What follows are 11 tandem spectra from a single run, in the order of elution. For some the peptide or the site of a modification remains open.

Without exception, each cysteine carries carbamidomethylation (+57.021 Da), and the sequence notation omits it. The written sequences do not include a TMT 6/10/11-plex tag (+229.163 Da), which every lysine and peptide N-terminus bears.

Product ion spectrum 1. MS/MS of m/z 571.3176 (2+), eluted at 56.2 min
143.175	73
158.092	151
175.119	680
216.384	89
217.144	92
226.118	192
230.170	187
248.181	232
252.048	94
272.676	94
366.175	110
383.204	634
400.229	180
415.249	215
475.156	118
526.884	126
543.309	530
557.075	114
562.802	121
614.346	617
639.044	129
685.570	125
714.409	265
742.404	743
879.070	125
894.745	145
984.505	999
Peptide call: GQQAQPQR, 0.70
Matched peaks:
742.404 b5
175.119 y1
383.204 y3-NH3
614.346 b4
543.309 b3
714.409 a5
415.249 b2
226.118 internal QP
230.170 whole tag
400.229 y3
158.092 y1-NH3
562.802 precursor-NH3++

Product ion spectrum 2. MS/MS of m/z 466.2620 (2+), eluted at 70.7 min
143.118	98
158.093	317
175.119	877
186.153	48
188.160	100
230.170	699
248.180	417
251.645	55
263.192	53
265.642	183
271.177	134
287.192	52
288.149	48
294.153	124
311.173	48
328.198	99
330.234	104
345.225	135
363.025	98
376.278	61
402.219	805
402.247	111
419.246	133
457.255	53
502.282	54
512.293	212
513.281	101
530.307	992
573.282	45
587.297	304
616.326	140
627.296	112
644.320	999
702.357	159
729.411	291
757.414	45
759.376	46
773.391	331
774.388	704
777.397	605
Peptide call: GDQGGLR, 0.99
From protein: Semaphorin-4D (SEMA4D, Q92854)
Protein positions: 259-265
Taxon: Homo sapiens
Matched peaks:
644.320 b5
530.307 y5
175.119 y1
402.219 b2
230.170 whole tag
158.093 y1-NH3
587.297 b4
616.326 a5
345.225 y3
271.177 y2-NH3
627.296 b5-NH3
402.247 y4
513.281 y5-NH3
328.198 y3-NH3
502.282 a3
457.255 precursor-H2O++
287.192 b1

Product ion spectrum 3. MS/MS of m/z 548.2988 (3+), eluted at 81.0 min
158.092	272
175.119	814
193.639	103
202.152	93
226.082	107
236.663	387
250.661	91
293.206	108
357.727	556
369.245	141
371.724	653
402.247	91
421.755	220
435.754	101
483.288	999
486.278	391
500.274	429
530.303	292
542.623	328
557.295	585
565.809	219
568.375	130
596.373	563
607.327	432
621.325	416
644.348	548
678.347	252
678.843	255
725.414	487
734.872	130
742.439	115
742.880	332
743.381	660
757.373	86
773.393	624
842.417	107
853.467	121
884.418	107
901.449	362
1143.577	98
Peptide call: RNLEQENQNLR, 0.99
From protein: Protein POF1B (POF1B, Q8WVV4)
Protein positions: 427-437
Taxon: Homo sapiens
Matched peaks:
483.288 b2-NH3
175.119 y1
371.724 b4++
773.393 y6
557.295 b7++
596.373 b3-NH3
644.348 y5
725.414 b4-NH3
500.274 b6++
621.325 b8++
901.449 y7
542.623 precursor-NH3+++
530.303 y4
158.092 y1-NH3
678.843 b9++ isotope
678.347 b9++
853.467 b5-NH3
742.439 b4
884.418 y7-NH3
193.639 b1++
435.754 b5++
1143.577 y9
250.661 b2++
402.247 y3

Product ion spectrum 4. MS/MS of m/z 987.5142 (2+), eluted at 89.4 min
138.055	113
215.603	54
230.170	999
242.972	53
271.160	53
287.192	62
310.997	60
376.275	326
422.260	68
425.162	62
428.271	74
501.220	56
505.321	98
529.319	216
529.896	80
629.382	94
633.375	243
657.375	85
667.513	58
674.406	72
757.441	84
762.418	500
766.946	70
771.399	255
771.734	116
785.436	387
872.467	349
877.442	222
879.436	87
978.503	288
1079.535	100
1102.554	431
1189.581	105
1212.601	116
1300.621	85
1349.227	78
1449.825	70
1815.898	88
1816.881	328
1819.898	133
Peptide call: PTTQQSPQDEQEK, 0.99
From protein: Vacuolar protein sorting-associated protein 35 (VPS35, Q96QK1)
Protein positions: 2-14
Taxon: Homo sapiens
Matched peaks:
230.170 whole tag
762.418 y4
1102.554 y7
785.436 b5
872.467 b6
376.275 y1
978.503 precursor-H2O++
633.375 y3
877.442 y5
529.319 b3
1212.601 b9
1189.581 y8
505.321 y2
629.382 a4
1300.621 y9-NH3
657.375 b4
757.441 a5
428.271 b2

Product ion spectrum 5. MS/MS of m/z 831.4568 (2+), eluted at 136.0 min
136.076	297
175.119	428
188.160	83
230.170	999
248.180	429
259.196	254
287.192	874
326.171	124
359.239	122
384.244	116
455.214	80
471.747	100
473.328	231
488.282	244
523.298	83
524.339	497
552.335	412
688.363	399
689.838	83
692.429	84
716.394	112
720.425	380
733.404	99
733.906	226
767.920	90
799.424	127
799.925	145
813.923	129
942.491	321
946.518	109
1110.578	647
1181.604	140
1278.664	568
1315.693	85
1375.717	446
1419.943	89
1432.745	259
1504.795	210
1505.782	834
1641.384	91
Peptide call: GPPAPAPEVEELAR, 0.99
From protein: Nestin (NES, P48681)
Protein positions: 167-180
Taxon: Homo sapiens
Matched peaks:
230.170 whole tag
287.192 b1
1110.578 y10
1278.664 y12
524.339 a4
1375.717 y13
175.119 y1
552.335 b4
688.363 y13++
720.425 b6
942.491 y8
259.196 a1
488.282 y4
1181.604 y11
326.171 internal PEV
359.239 y3
384.244 b2
716.394 y6
946.518 b8
471.747 y8++
692.429 a6
455.214 internal PEVE

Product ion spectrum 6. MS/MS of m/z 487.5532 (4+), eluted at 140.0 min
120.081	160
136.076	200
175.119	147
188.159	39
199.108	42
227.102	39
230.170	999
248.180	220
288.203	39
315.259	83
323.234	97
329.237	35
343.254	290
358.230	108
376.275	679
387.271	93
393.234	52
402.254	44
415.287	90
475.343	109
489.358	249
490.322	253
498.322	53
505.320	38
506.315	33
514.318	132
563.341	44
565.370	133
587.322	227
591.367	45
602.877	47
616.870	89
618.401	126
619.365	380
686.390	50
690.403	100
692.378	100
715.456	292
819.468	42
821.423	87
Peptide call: LFEAQGKPELK, 0.99
From protein: p53 and DNA damage-regulated protein 1 (PDRG1, Q9NUG6)
Protein positions: 102-112
Taxon: Homo sapiens
Matched peaks:
230.170 whole tag
376.275 y1
619.365 b3
715.456 y4
343.254 b1
490.322 b2
489.358 y2
120.081 imm. F
565.370 y6++
618.401 y3
358.230 y4++
690.403 b4
415.287 internal GK
616.870 b7++
315.259 a1
591.367 a3
199.108 internal PE-CO
227.102 internal PE

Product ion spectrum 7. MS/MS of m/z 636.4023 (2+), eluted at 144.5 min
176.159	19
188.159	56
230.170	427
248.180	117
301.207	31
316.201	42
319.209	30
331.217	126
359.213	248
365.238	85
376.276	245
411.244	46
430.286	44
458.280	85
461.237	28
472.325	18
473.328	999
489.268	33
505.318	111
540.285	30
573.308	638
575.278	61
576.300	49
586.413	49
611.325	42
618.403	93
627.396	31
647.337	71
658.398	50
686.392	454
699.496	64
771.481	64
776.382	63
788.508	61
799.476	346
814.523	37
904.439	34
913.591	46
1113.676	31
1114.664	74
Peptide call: EVDLIPK, 0.99
Matched peaks:
473.328 y2
573.308 b3
686.392 b4
230.170 whole tag
799.476 b5
359.213 b1
376.276 y1
331.217 a1
458.280 b2
699.496 y4
771.481 a5
658.398 a4
586.413 y3
913.591 y6
430.286 a2
814.523 y5
627.396 precursor-H2O++

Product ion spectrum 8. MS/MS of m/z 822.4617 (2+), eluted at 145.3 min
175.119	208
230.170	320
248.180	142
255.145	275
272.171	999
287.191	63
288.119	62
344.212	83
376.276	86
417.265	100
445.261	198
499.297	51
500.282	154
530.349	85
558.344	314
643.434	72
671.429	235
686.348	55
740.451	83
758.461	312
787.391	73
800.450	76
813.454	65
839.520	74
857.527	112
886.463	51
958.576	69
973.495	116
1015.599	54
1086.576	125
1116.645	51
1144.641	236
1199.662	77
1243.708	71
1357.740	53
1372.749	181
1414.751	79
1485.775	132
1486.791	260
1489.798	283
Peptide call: GGTLLSVTGEVEPR, 0.99
Matched peaks:
272.171 y2
230.170 whole tag
558.344 b4
758.461 b6
255.145 y2-NH3
1144.641 b10
671.429 b5
175.119 y1
445.261 b3
1372.749 b12
500.282 y4
1086.576 y10
973.495 y9
857.527 b7
417.265 a3
530.349 a4
740.451 b6-H2O
344.212 b2
1199.662 y11
839.520 b7-H2O
787.391 y7
643.434 a5
1243.708 b11
958.576 b8
813.454 precursor-H2O++
287.191 b1
288.119 internal TGE
686.348 y6
1015.599 b9
1357.740 y13
1116.645 a10
886.463 y8

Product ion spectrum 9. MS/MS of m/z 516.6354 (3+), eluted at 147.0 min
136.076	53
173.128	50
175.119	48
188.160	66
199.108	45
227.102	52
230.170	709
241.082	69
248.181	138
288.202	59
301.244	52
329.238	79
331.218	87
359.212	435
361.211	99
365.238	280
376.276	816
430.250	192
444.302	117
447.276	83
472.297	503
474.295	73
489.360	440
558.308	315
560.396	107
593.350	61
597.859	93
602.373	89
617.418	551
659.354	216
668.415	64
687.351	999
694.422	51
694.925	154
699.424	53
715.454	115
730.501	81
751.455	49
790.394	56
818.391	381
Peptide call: EAQEMIGALK, 0.99
From protein: Cytospin-A (SPECC1L, Q69YQ0)
Protein positions: 529-538
Taxon: Homo sapiens
Matched peaks:
687.351 b4
376.276 y1
230.170 whole tag
617.418 y4
489.360 y2
359.212 b1
818.391 b5
558.308 b3
659.354 a4
430.250 b2
560.396 y3
331.218 a1
730.501 y5
790.394 a5

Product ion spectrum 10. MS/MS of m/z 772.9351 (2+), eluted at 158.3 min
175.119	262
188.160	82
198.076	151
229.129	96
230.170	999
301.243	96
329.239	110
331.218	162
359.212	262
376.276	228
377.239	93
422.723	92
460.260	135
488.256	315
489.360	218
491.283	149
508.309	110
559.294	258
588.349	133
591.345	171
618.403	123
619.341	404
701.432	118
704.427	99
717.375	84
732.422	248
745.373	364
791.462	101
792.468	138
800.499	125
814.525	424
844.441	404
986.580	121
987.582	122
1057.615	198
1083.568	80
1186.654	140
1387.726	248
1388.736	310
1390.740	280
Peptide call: EEAWVIGSVVAR, 0.99
From protein: Trifunctional purine biosynthetic protein adenosine-3 (GART, P22102)
Protein positions: 758-769
Taxon: Homo sapiens
Matched peaks:
230.170 whole tag
844.441 b5
745.373 b4
488.256 b2
359.212 b1
175.119 y1
559.294 b3
1057.615 y10
331.218 a1
1186.654 y11
460.260 a2
588.349 y6
800.499 y8
987.582 y9 isotope
986.580 y9
701.432 y7
229.129 y2-NH3
717.375 a4
1083.568 b8-H2O
Looks chimeric with: FNQLPVELK [z=2] - y1 376.276, y2 489.360, b2 491.283, y3 618.403, b3 619.341, b4 732.422, y5 814.525

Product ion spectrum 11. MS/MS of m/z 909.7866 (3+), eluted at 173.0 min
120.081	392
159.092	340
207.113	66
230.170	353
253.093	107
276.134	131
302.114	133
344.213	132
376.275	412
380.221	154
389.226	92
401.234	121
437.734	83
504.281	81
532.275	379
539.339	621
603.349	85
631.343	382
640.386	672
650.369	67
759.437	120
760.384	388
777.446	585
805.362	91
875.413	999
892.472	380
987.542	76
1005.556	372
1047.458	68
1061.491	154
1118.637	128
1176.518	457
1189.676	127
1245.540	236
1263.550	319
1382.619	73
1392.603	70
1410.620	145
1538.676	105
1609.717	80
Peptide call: NGMVEDWDSFQAILDHTYK, 0.99
From protein: Actin-like protein 6A (ACTL6A, O96019)
Protein positions: 90-108
Taxon: Homo sapiens
Matched peaks:
875.413 b6
640.386 y3
539.339 y2
777.446 y4
1176.518 b8
376.275 y1
120.081 imm. F
760.384 b5
631.343 b4
892.472 y5
532.275 b3
1005.556 y6
230.170 whole tag
159.092 imm. W
1263.550 b9
1245.540 b9-H2O
1061.491 b7
380.221 y4-H2O++
1410.620 b10
302.114 internal DW
344.213 b1
276.134 internal FQ
1118.637 y7
1189.676 y8
401.234 b2
759.437 y4-H2O
253.093 internal DH
1538.676 b11
389.226 y4++
603.349 a4
437.734 y5-H2O++
504.281 a3
1609.717 b12
987.542 y6-H2O
1382.619 a10
1392.603 b10-H2O
650.369 y9-H2O++

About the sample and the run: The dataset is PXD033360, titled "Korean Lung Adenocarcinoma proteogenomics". The sample under study is from Homo sapiens. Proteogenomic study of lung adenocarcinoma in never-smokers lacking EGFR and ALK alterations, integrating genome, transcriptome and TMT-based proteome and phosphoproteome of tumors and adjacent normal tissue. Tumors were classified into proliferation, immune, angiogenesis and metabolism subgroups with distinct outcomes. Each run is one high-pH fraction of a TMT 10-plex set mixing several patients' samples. Conditions of this sample: material: lung tissue; clinical group: never-smoker lung adenocarcinoma without EGFR or ALK alteration; extract: tryptic peptides, high-pH reversed-phase fraction, global proteome; fraction: 16. Proteins were digested with trypsin. Spectra were recorded on Q Exactive using HCD fragmentation.